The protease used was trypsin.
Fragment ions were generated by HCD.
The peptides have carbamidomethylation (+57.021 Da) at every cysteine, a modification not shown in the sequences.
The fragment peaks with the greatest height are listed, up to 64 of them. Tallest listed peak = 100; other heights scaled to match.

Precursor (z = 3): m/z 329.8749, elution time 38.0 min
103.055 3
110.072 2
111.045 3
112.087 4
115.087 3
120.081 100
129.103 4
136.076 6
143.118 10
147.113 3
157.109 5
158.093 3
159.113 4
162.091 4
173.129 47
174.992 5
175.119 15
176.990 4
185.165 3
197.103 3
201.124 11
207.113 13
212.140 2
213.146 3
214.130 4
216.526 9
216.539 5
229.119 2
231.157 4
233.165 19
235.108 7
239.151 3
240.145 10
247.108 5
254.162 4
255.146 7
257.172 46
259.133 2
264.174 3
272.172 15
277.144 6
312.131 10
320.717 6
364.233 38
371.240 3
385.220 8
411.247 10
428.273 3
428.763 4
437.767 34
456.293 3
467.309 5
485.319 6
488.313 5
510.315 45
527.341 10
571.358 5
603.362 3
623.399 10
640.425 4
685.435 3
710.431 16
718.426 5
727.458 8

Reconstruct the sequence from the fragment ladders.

Since the precursor at m/z 329.8749 has charge 3+, its neutral mass is 986.603 Da.

y ladder from the C-terminus, baseline water + proton = 19.018:
y1 175.119: +156.101 = R
y2 272.172: +97.053 = P
y3 428.273: +156.101 = R
y4 527.341: +99.068 = V
y5 640.425: +113.084 = L/I
y6 727.458: +87.033 = S
Delta mass, final y ion to intact peptide (MH+): 260.15 = a gap consistent with F + L/I

The steps fix [260.15 Da]SLVRPR, where a mass stands for residues that they leave open. Each L may be isoleucine.

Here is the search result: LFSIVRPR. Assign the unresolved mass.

Gap 260.15 -> LF (260.152)
Calculated mass 986.603 Da; observed 986.603 Da.

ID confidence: 0.99
Identified fragments: 175.119 y1 +R, 272.172 y2 +P, 428.273 y3 +R, 527.341 y4 +V, 264.174 y4++, 640.425 y5 +I, 320.717 y5++, 727.458 y6 +S, 364.233 y6++, 437.767 y7++ +F, 157.109 y1-H2O, 158.093 y1-NH3, 254.162 y2-H2O, 255.146 y2-NH3, 411.247 y3-NH3, 510.315 y4-NH3, 623.399 y5-NH3, 710.431 y6-NH3, 428.763 y7-H2O++, 233.165 a2, 173.129 int SI-CO, 201.124 int SI, 207.113 int FS-CO, 235.108 int FS, 456.293 int SIVR, 112.087 imm(R-NH3), 120.081 imm(F)